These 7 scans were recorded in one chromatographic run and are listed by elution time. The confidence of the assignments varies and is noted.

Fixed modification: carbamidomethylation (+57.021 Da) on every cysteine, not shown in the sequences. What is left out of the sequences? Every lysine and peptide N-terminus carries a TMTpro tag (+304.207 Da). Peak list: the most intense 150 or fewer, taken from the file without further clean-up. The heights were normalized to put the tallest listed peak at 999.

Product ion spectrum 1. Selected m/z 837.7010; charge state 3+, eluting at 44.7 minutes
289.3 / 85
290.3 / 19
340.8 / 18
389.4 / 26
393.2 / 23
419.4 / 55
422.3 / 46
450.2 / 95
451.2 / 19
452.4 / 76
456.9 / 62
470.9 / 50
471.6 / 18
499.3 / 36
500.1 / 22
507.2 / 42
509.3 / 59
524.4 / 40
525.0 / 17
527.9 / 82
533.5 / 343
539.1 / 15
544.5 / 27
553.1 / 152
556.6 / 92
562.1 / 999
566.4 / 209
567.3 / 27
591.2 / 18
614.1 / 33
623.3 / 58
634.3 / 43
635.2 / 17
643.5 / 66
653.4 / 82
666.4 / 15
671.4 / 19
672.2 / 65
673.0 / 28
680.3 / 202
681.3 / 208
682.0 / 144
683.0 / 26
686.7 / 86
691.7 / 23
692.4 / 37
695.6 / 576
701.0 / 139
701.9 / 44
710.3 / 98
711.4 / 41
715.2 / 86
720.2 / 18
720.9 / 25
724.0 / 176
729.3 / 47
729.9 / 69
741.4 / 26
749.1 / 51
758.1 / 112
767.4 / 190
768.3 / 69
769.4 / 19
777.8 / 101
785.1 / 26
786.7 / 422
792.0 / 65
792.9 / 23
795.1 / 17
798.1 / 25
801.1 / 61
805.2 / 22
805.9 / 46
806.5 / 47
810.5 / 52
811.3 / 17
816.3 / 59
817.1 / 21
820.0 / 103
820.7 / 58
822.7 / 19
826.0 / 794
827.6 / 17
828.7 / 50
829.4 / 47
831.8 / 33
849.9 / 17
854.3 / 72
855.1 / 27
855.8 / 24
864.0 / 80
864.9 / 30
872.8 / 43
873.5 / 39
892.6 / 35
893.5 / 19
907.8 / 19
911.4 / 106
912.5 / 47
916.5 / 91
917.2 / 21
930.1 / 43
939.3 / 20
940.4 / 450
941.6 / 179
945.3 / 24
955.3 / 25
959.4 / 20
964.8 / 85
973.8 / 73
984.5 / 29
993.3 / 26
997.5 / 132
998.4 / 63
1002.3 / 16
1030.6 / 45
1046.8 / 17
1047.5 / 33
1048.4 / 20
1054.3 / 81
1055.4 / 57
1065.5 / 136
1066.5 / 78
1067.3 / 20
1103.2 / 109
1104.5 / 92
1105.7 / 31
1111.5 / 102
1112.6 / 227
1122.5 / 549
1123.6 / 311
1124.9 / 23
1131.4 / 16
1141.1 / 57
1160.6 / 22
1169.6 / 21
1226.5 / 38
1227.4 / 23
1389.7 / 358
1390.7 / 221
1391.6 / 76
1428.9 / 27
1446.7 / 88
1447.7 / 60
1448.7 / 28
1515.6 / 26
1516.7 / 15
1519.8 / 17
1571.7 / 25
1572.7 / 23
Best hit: NM[+15.9949]GGPYGGGN[+0.9840]YGPGGSGGSGGYGGR
Confidence: high
Peak labels: 289.3 [y3+], 509.3 [y5+], 653.4 [y7+], 710.3 [y8+], 767.4 [y9+], 854.3 [y10+], 911.4 [y11+], 1065.5 [y13+], 533.5 [y13++], 1122.5 [y14+], 562.1 [y14++], 701.0 [y16++], 729.3 [y17++], 758.1 [y18++], 1571.7 [y19+], 786.7 [y19++], 916.5 [y21++], 623.3 [b3+], 680.3 [b4+], 940.4 [b6+], 997.5 [b7+], 527.9 [b8++], 1111.5 [b9+], 1226.5 [b10+], 1389.7 [b11+], 695.6 [b11++], 1446.7 [b12+], 724.0 [b12++], 829.4 [b15++], 872.8 [b16++], 864.0 [b16-H2O++], 1103.2 [b22-H2O++], 566.4 [y6+ or b2+], 777.8 [y19-NH3++ or y19-H2O++], 711.4 [y8+ isotope], 768.3 [y9+ isotope], 998.4 [b7+ isotope], 1066.5 [y13+ isotope], 1123.6 [y14+ isotope], 1227.4 [b10+ isotope], 1390.7 [b11+ isotope], 1447.7 [b12+ isotope], 1572.7 [y19+ isotope]

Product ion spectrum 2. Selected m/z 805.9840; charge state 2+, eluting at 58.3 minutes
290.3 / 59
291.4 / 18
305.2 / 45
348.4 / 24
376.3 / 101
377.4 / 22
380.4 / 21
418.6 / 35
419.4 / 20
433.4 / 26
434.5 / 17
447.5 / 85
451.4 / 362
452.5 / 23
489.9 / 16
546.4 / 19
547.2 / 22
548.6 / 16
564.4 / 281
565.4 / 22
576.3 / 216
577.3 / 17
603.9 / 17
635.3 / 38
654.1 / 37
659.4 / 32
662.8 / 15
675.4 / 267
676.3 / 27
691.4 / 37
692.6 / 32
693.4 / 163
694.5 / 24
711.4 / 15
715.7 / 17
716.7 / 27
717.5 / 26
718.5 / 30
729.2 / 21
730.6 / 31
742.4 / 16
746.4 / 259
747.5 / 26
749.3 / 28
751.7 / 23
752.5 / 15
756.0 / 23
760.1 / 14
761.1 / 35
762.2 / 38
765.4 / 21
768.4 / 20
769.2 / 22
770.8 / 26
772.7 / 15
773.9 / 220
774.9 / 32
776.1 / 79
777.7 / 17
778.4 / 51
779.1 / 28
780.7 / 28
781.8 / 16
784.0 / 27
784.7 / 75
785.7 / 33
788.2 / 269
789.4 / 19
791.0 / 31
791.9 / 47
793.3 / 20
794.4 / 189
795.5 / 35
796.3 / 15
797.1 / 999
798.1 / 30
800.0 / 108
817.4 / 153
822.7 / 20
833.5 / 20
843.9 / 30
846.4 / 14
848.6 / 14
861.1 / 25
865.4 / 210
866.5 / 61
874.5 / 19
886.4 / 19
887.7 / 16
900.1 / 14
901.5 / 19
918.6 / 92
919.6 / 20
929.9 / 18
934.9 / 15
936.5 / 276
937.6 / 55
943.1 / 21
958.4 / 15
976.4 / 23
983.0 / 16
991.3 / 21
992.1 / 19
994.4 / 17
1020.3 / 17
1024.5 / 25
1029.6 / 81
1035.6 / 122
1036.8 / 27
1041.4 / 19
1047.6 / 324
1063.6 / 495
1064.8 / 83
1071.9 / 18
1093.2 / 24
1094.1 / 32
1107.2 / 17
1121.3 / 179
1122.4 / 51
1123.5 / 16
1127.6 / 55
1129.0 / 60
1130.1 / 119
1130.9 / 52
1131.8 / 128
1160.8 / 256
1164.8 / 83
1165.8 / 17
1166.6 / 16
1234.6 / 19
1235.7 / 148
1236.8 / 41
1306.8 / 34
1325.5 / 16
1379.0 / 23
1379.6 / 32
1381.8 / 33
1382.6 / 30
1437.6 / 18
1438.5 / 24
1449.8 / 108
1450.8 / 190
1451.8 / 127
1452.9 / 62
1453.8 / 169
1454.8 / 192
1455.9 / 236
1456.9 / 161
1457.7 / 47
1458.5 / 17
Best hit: AAEVAATEIK
Confidence: very high
Peak labels: 451.4 [y1+], 564.4 [y2+], 693.4 [y3+], 794.4 [y4+], 865.4 [y5+], 936.5 [y6+], 1035.6 [y7+], 1164.8 [y8+], 1235.7 [y9+], 376.3 [b1+], 576.3 [b3+], 675.4 [b4+], 746.4 [b5+], 817.4 [b6+], 918.6 [b7+], 1047.6 [b8+], 1160.8 [b9+], 1029.6 [b8-H2O+], 718.5 [a5+], 797.1 [prec-H2O++], 377.4 [b1+ isotope], 452.5 [y1+ isotope], 565.4 [y2+ isotope], 577.3 [b3+ isotope], 676.3 [b4+ isotope], 694.5 [y3+ isotope], 747.5 [b5+ isotope], 795.5 [y4+ isotope], 866.5 [y5+ isotope], 937.6 [y6+ isotope], 1036.8 [y7+ isotope], 1165.8 [y8+ isotope], 1236.8 [y9+ isotope]

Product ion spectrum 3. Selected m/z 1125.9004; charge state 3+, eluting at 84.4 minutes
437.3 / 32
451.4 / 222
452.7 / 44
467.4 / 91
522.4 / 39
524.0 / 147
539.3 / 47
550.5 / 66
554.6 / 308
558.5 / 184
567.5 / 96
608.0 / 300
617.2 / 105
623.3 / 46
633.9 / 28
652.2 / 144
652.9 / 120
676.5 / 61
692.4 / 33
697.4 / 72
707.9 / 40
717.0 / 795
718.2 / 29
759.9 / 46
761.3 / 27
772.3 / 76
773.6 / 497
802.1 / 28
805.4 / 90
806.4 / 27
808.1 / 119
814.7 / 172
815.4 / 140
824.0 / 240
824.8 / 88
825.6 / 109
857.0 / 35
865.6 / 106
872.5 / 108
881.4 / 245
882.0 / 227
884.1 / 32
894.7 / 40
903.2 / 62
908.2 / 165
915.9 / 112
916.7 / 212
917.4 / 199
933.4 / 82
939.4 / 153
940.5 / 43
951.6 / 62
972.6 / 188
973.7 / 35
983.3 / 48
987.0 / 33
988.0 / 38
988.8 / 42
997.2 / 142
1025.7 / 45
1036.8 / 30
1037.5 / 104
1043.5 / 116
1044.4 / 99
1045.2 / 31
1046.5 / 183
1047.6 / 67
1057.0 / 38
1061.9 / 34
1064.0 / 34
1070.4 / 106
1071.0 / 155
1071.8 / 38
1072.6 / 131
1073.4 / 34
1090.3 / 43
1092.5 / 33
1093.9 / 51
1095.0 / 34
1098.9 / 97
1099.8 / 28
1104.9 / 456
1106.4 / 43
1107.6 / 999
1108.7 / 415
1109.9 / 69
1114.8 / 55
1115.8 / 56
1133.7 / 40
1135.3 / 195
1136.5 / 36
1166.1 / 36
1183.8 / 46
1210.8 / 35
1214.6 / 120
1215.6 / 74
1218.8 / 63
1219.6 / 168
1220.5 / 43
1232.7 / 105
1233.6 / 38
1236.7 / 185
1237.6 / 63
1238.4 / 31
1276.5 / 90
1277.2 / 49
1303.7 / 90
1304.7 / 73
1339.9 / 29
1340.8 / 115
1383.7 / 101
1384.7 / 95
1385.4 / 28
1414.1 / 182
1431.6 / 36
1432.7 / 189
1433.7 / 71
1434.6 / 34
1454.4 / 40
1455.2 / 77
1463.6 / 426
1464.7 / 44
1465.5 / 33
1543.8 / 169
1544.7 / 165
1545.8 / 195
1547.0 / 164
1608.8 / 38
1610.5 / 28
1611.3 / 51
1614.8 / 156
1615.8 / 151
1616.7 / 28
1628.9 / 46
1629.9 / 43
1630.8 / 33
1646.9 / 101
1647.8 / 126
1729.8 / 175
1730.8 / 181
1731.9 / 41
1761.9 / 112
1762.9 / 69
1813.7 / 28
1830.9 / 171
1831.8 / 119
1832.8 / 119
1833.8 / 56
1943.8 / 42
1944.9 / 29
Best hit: AYHEQLSVAEITN[+0.9840]ACFEPANQM[+15.9949]VK
Confidence: very high
Peak labels: 451.4 [y1+], 550.5 [y2+], 697.4 [y3+], 825.6 [y4+], 939.4 [y5+], 1107.6 [y7+], 554.6 [y7++], 1236.7 [y8+], 1383.7 [y9+], 692.4 [y9++], 1543.8 [y10+], 1614.8 [y11+], 808.1 [y11++], 1729.8 [y12+], 865.6 [y12++], 1830.9 [y13+], 915.9 [y13++], 1943.8 [y14+], 972.6 [y14++], 1037.5 [y15++], 1072.6 [y16++], 539.3 [b2+], 676.5 [b3+], 805.4 [b4+], 933.4 [b5+], 467.4 [b5++], 1046.5 [b6+], 524.0 [b6++], 1133.7 [b7+], 567.5 [b7++], 1232.7 [b8+], 1303.7 [b9+], 1432.7 [b10+], 717.0 [b10++], 1545.8 [b11+], 773.6 [b11++], 1646.9 [b12+], 824.0 [b12++], 1761.9 [b13+], 881.4 [b13++], 997.2 [b15++], 1071.0 [b16++], 1135.3 [b17++], 1183.8 [b18++], 1276.5 [b20++], 1414.1 [b22++], 1463.6 [b23++], 1214.6 [b8-H2O+], 608.0 [b8-H2O++], 872.5 [b13-H2O++], 1219.6 [y8-NH3+ or b19++], 806.4 [b4+ isotope], 940.5 [y5+ isotope], 1047.6 [b6+ isotope], 1108.7 [y7+ isotope], 1233.6 [b8+ isotope], 1237.6 [y8+ isotope], 1304.7 [b9+ isotope], 1384.7 [y9+ isotope], 1433.7 [b10+ isotope], 1544.7 [y10+ isotope], 1547.0 [b11+ isotope], 1615.8 [y11+ isotope], 1647.8 [b12+ isotope], 1730.8 [y12+ isotope], 1762.9 [b13+ isotope], 1831.8 [y13+ isotope], 1944.9 [y14+ isotope]

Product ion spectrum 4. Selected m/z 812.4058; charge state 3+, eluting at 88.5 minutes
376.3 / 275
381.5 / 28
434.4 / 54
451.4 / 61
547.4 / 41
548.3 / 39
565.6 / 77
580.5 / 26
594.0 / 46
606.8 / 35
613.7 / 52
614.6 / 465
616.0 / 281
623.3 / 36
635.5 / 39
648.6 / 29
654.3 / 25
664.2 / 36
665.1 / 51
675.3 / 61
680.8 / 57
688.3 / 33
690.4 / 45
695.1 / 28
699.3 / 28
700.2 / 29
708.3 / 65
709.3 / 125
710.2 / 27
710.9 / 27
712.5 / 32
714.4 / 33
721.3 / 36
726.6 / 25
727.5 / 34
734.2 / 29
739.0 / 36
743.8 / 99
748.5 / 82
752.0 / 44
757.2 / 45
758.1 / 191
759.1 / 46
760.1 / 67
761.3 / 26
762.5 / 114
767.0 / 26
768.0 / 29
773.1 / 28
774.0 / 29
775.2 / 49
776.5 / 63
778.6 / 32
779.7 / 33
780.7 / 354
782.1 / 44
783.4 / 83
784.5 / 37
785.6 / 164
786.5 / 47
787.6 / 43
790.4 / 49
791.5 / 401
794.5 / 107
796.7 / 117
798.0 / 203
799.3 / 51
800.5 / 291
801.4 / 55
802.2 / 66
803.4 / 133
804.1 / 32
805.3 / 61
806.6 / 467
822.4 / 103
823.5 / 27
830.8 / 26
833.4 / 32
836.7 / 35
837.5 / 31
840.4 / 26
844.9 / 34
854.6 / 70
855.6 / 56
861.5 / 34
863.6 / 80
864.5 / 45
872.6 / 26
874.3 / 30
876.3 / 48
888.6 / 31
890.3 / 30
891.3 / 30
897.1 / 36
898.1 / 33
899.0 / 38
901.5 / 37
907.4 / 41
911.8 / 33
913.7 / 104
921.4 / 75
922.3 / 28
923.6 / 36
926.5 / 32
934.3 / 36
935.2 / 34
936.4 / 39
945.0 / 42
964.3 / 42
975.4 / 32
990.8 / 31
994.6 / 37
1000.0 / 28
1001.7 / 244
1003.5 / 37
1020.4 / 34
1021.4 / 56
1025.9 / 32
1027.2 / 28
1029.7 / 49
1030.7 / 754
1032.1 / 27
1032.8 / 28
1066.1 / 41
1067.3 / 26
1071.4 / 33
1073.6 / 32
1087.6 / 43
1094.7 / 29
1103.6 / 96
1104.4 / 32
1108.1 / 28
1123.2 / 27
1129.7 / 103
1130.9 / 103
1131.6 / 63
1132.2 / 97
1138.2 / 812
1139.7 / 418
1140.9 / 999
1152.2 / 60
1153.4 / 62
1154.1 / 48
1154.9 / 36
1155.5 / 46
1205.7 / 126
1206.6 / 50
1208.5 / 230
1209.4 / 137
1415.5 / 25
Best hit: no confident match

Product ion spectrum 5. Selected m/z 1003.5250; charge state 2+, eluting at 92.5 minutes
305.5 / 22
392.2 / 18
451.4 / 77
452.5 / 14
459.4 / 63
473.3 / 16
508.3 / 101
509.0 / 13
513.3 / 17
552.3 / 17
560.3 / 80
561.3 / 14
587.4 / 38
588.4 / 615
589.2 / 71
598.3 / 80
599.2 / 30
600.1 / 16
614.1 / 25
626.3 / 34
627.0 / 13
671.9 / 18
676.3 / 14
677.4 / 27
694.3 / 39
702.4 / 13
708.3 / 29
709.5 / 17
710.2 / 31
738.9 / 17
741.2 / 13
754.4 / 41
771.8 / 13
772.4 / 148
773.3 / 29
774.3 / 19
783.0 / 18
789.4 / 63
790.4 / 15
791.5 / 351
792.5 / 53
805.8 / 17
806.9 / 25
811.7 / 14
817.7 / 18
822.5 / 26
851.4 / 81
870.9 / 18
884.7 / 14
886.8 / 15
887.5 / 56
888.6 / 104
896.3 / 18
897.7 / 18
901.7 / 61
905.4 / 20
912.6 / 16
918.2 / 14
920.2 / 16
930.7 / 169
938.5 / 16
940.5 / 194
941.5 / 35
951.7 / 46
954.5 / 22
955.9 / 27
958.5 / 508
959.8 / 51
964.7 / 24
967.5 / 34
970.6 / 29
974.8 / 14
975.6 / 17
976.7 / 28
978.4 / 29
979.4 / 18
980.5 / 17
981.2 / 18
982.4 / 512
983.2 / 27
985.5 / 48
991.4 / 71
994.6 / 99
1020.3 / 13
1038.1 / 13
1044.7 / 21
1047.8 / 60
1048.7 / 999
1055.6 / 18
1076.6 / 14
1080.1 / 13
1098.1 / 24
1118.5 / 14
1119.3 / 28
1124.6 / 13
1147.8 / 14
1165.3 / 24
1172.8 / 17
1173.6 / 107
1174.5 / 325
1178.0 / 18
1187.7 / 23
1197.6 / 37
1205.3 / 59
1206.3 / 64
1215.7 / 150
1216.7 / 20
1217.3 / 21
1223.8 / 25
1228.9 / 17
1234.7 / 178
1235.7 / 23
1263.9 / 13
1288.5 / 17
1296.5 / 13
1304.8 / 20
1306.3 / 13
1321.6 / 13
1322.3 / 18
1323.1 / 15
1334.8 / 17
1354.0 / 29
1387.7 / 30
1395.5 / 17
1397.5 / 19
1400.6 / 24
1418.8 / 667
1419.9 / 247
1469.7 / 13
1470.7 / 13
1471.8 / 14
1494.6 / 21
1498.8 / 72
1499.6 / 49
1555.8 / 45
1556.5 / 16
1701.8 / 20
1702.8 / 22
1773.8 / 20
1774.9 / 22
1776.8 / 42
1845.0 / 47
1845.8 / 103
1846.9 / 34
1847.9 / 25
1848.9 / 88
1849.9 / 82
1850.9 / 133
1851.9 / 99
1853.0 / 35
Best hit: PGEPSWPCPWGK
Confidence: very high
Peak labels: 451.4 [y1+], 508.3 [y2+], 694.3 [y3+], 791.5 [y4+], 951.7 [y5+], 1048.7 [y6+], 1234.7 [y7+], 1418.8 [y9+], 459.4 [b2+], 588.4 [b3+], 772.4 [b5+], 958.5 [b6+], 1215.7 [b8+], 1498.8 [b10+], 1555.8 [b11+], 677.4 [y3-NH3+], 754.4 [b5-H2O+], 940.5 [b6-H2O+], 1197.6 [b8-H2O+], 560.3 [a3+], 1187.7 [a8+], 994.6 [prec-H2O++], 452.5 [y1+ isotope], 589.2 [b3+ isotope], 773.3 [b5+ isotope], 792.5 [y4+ isotope], 941.5 [b6-H2O+ isotope], 1235.7 [y7+ isotope], 1419.9 [y9+ isotope], 1499.6 [b10+ isotope]

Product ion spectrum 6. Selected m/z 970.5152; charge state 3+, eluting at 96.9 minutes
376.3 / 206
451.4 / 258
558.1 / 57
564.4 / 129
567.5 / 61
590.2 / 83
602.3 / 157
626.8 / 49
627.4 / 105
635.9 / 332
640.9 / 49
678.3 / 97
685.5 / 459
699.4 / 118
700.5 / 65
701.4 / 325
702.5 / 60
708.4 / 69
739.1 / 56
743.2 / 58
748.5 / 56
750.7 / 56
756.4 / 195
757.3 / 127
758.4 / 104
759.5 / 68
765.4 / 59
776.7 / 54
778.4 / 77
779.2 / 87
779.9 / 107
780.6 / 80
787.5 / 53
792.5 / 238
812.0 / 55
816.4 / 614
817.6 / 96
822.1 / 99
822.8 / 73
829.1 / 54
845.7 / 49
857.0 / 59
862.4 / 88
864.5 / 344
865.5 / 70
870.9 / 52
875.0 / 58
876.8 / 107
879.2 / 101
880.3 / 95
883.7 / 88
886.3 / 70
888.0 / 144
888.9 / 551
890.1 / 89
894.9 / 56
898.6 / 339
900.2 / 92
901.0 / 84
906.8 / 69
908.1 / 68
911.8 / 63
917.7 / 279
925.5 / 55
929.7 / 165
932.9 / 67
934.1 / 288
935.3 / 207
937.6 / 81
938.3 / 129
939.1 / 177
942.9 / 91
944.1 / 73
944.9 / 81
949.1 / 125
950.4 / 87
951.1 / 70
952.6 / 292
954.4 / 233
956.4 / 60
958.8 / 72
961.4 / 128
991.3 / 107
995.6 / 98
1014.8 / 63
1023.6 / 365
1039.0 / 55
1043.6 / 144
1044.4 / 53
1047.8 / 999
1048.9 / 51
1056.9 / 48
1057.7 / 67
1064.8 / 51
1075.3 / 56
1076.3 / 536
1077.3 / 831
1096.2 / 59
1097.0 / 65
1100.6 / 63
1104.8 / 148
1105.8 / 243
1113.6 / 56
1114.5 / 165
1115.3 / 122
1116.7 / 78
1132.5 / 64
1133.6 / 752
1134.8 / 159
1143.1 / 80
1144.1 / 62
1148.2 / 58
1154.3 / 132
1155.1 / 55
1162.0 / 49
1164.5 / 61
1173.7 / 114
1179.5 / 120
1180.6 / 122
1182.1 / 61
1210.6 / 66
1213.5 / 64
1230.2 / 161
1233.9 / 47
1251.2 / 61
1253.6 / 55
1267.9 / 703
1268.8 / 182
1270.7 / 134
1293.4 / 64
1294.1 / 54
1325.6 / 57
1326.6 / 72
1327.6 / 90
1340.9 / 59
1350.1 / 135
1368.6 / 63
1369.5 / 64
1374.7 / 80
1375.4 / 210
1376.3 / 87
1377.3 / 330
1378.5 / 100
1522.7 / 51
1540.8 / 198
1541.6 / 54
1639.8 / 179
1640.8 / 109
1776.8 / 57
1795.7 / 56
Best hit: APEVN[+0.9840]LNAPDVDVHGPDWNLK
Confidence: very high
Peak labels: 451.4 [y1+], 564.4 [y2+], 864.5 [y4+], 1133.6 [y7+], 1270.7 [y8+], 635.9 [y8++], 685.5 [y9++], 792.5 [y11++], 898.6 [y13++], 934.1 [y14++], 991.3 [y15++], 1047.8 [y16++], 1267.9 [y20++], 376.3 [b1+], 602.3 [b3+], 701.4 [b4+], 816.4 [b5+], 929.7 [b6+], 1043.6 [b7+], 1114.5 [b8+], 1540.8 [b12+], 1639.8 [b13+], 888.9 [b14++], 917.7 [b15++], 1023.6 [b17++], 1173.7 [b19++], 1230.2 [b20++], 702.5 [b4+ isotope], 817.6 [b5+ isotope], 865.5 [y4+ isotope], 1044.4 [b7+ isotope], 1115.3 [b8+ isotope], 1134.8 [y7+ isotope], 1541.6 [b12+ isotope], 1640.8 [b13+ isotope]

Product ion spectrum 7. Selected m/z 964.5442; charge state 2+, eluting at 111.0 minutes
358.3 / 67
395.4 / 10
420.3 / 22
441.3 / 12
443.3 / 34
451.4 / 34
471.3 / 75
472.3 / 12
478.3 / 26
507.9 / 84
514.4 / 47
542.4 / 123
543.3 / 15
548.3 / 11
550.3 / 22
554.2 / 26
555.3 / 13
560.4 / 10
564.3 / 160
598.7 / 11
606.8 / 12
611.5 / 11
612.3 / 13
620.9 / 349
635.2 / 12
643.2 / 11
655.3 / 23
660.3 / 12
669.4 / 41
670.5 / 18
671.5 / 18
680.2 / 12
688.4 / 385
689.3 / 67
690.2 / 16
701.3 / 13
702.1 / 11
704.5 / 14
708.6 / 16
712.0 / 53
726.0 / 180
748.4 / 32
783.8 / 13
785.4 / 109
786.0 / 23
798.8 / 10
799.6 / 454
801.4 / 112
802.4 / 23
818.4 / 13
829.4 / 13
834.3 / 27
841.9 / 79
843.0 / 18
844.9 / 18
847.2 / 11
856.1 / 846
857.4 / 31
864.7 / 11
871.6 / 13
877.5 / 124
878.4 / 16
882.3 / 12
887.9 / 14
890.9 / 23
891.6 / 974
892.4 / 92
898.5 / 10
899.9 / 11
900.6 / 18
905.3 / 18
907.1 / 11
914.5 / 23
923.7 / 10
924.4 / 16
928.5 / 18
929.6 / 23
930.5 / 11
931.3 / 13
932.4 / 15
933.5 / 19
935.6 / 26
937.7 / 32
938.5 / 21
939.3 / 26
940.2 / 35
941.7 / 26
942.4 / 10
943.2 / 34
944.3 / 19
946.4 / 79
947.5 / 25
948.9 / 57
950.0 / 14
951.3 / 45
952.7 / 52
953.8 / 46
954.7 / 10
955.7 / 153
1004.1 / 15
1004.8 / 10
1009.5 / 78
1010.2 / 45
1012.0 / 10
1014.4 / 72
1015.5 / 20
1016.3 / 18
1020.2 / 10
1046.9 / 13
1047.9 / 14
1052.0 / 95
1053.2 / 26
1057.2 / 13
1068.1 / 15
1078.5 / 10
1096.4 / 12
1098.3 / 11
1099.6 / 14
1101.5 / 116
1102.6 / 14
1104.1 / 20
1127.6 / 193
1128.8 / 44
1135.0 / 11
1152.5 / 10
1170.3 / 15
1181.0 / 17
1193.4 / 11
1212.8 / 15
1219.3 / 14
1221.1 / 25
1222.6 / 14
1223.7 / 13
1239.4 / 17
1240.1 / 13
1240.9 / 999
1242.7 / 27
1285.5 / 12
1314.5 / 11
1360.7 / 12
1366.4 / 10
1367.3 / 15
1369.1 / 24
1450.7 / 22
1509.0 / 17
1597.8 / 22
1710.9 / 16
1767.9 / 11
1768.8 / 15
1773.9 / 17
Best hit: DNTIEHLLPLFLAQ
Confidence: very high
Peak labels: 478.3 [y4+], 688.4 [y6+], 801.4 [y7+], 914.5 [y8+], 420.3 [b1+], 748.4 [b4+], 877.5 [b5+], 1014.4 [b6+], 1127.6 [b7+], 564.3 [b7++], 1240.9 [b8+], 620.9 [b8++], 1450.7 [b10+], 726.0 [b10++], 1597.8 [b11+], 799.6 [b11++], 856.1 [b12++], 891.6 [b13++], 955.7 [prec-H2O++], 689.3 [y6+ isotope], 802.4 [y7+ isotope], 878.4 [b5+ isotope], 1015.5 [b6+ isotope], 1128.8 [b7+ isotope]

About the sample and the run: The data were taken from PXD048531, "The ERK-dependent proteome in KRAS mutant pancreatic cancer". The origin of the sample is Homo sapiens. Recorded for this sample: material: cultured cells; health: pancreatic ductal adenocarcinoma (KRAS mutant); extract: total peptides (global proteome); multiplexed conditions: SCH772984 1 uM vs vehicle (DMSO), 1 h and 24 h; fraction: 16. Proteins were digested with trypsin. The measurements used Orbitrap Fusion Lumos as the mass spectrometer and CID for fragmentation. Expect fragment mass errors of up to 0.5 m/z.